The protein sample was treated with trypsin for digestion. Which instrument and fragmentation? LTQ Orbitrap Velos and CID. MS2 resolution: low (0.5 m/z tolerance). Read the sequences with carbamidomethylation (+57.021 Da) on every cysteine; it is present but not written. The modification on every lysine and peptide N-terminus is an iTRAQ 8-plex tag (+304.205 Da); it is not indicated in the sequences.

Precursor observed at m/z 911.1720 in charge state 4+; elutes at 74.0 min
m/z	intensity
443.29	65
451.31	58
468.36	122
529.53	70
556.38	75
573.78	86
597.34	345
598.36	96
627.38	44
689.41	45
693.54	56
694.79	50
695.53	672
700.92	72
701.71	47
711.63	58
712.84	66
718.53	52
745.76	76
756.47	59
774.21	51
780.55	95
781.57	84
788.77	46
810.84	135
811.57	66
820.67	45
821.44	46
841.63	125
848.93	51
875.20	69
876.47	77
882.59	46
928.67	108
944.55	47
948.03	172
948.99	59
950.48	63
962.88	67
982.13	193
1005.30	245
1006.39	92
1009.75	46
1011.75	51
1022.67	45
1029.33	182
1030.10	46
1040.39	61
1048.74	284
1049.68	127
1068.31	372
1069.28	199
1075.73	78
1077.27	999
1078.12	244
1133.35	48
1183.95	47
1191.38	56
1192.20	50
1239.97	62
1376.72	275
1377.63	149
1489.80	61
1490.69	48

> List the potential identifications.
#1 YEPFSFADDIGSNNCGYYDLQAVLTHQGR (prob. 0.99)

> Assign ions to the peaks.
| m/z | ion |
|---|---|
| 468.36 | b1 |
| 597.34 | b2 |
| 711.63 | y6 |
| 810.84 | y14^2 or y7 |
| 841.63 | b4 |
| 928.67 | b5 |
| 948.03 | y16^2 |
| 1005.30 | y17^2 |
| 1009.75 | y9 |
| 1011.75 | b15^2 |
| 1048.74 | y18^2 |
| 1068.31 | y19-H2O^2 |
| 1075.73 | b6 |
| 1077.27 | y19^2 |
| 1191.38 | y21^2 |
| 1376.72 | b9 |
| 1377.63 | b9+i |
| 1489.80 | b10 |
| 1490.69 | b10+i |

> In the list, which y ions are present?
y6, y9, y16, y17, y18, y19 and y21.

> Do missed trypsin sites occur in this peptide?
There are none.

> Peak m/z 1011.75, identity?
m/z 1011.75: b15^2, the first 15 residues (YEPFSFADDIGSNNC), charge 2+.

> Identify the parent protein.
Ubiquitin carboxyl-terminal hydrolase (Usp14, Q5U2N2, Rattus norvegicus), residues 400 to 428.